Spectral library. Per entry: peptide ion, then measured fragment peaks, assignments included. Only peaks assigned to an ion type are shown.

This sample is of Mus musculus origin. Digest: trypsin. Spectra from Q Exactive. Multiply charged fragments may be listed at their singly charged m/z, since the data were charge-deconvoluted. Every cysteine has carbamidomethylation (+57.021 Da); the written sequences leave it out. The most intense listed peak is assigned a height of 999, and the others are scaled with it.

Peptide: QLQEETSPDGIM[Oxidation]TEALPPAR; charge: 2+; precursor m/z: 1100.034
175.1188 75 y1
213.0864 38 PD internal
214.1547 90 a2
224.1393 84 b2-18
225.1230 48 b2-17
240.0972 32 QE-18 internal
241.0812 112 EE-18 internal
242.1495 97 b2
258.1082 126 QE internal
259.0906 36 EE internal
270.1086 16 PDG internal
326.1811 23 y3-17
343.2080 73 y3
352.1974 62 b3-18
353.1819 210 b3-17
369.1400 50 QEE-18 internal
370.2076 60 b3
387.1502 56 QEE internal
422.2506 25 y4-18
423.2342 128 y4-17
440.2611 999 y4
481.2385 35 b4-18
482.2239 97 b4-17
499.2538 19 b4
530.2282 19 PDGIM[Oxidation] internal
553.3434 82 y5
610.2840 30 b5-18
624.3826 99 y6
711.3321 20 b6-18
712.3184 22 b6-17
753.4305 30 y7
854.4725 49 y8
937.5089 94 y9-64
1001.5116 30 y9
1107.6111 250 y11-64
1171.6219 33 y11
1319.6941 464 y13-64
1383.6904 194 y13
1406.7244 171 y14-64
1470.7249 92 y14
1507.7731 161 y15-64
1571.7648 68 y15
1636.8126 53 y16-64
1700.8188 12 y16
1765.8485 57 y17-64
Confidence in the match: very high, 99%

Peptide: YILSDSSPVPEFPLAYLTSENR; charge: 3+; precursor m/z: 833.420
175.1186 132 y1
183.1491 263 PL-28 internal
197.1283 86 PV internal
199.1077 187 PE-28 internal
201.1243 26 LS internal
211.1438 191 PL internal
215.1393 11 LT internal
227.1024 596 PE internal
245.1282 40 FP internal
249.1594 405 a2
272.1350 29 y2-17
277.1544 270 b2
282.1815 190 PLA internal
289.1614 214 y2
316.1494 44 LSD internal
360.1923 22 y6^2
374.1700 227 PEF internal
390.2400 46 b3
418.2037 27 y3
445.2418 14 PLAY internal
505.2368 180 y4
588.2802 18 y5-18
606.2843 495 y5
719.3677 386 y6
766.3688 28 b7
882.4298 642 y7
953.4694 613 y8
962.4933 38 b9
1066.5590 249 y9
1163.6046 999 y10
1310.6562 24 y11
1335.6639 21 b12
1536.7611 194 y13
Confidence in the match: very high, 99%

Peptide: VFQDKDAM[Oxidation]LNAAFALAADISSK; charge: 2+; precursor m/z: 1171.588
185.1286 93 AL internal
186.0877 29 NA internal
191.1180 27 AF-28 internal
201.1235 102 IS internal
216.1345 88 y2-18
219.1149 87 AF internal
219.1496 377 a2
234.1454 393 y2
244.0936 217 QD internal
244.1294 109 DK internal
247.1447 277 b2
256.1671 82 ALA internal
258.1081 156 AAD internal
276.1351 198 FQ internal
290.1508 91 AAF internal
303.1669 64 y3-18
321.1775 999 y3
332.1957 60 FAL internal
334.1075 66 DAM[Oxidation] internal
361.1887 73 AAFA internal
371.1913 282 LAAD internal
375.2040 167 b3
391.1615 172 FQD internal
403.2339 57 AFAL internal
416.2512 44 y4-18
434.2621 659 y4
487.2157 58 QDKD internal
490.2309 142 b4
519.2597 40 FQDK internal
549.2889 458 y5
618.3256 76 b5
620.3277 526 y6
673.3550 22 y7-18
691.3638 752 y7
715.3392 213 b6-18
733.3521 391 b6
786.3876 46 b7-18
804.4529 313 y8
875.4867 403 y9
951.4284 58 b8
1000.5182 23 b9-64
1022.5530 354 y10
1064.5092 58 b9
1093.5876 304 y11
1164.6224 240 y12
1178.5453 31 b10
1185.5912 39 b11-64
1249.5884 110 b11
1278.6650 268 y13
1391.7635 95 y14
1545.8231 147 y16-64
1609.8427 39 y16
1660.8531 194 y17-64
Confidence in the match: very high, 99%